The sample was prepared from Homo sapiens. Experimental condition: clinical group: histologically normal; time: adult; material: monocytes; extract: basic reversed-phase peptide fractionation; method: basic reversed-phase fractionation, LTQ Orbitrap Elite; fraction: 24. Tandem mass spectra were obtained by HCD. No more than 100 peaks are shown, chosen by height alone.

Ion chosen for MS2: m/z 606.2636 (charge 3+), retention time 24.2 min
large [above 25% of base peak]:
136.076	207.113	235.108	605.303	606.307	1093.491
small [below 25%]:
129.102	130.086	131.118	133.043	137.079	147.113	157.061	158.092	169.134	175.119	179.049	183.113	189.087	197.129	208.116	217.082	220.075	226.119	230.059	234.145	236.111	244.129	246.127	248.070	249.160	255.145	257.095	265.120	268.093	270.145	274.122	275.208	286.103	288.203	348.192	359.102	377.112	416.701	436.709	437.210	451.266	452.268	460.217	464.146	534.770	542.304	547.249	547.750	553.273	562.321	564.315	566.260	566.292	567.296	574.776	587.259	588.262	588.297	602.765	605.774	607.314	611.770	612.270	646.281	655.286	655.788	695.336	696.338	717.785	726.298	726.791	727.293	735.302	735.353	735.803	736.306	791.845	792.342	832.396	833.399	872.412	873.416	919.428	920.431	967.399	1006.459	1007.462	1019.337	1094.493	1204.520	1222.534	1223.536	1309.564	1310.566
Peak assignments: 175.119 y1 +R, 288.203 y2 +I, 451.266 y3 +Y, 566.292 y4 +D, 695.336 y5 +E, 832.396 y6 +H, 416.701 y6++, 919.428 y7 +S, 460.217 y7++, 1006.459 y8 +S, 1093.491 y9 +S, 547.249 y9++, 1222.534 y10 +E, 611.770 y10++, 1309.564 y11 +S, 655.286 y11++, 735.302 y12++ +C(cam), 791.845 y13++ +I, 235.108 b2 +AY, 348.192 b3 +I, 158.092 y1-NH3, 1204.520 y10-H2O, 602.765 y10-H2O++, 646.281 y11-H2O++, 726.298 y12-H2O++, 726.791 y12-NH3++, 207.113 a2, 189.087 int SE-CO, 217.082 int SE, 220.075 int C(cam)S-CO, 230.059 int C(cam)S-H2O, 246.127 int IC(cam)-CO, 248.070 int C(cam)S, 274.122 int IC(cam), 359.102 int C(cam)SE-H2O, 377.112 int C(cam)SE, 464.146 int C(cam)SES, 133.043 C(cam) immonium, 136.076 Y immonium, 137.079 Y immonium isotope, 208.116 a2 isotope, 236.111 b2 isotope, 452.268 y3 isotope, 547.750 y9++ isotope, 567.296 y4 isotope, 612.270 y10++ isotope, 655.788 y11++ isotope, 696.338 y5 isotope, 727.293 y12-NH3++ isotope, 735.803 y12++ isotope, 736.306 y12++ 2nd isotope, 792.342 y13++ isotope, 833.399 y6 isotope, 920.431 y7 isotope, 1007.462 y8 isotope, 1094.493 y9 isotope, 1223.536 y10 isotope, 1310.566 y11 isotope
Candidate sequences:
1. AYIC(cam)SESSSHEDYIR, probability 0.99
Chemical formula: C76H113N21O29S | Theoretical neutral mass: 1815.7734 Da | Precursor error: -2.4 ppm | Bond coverage: 13 of 14 | Organism: Homo sapiens | Observed mass: 1815.769 Da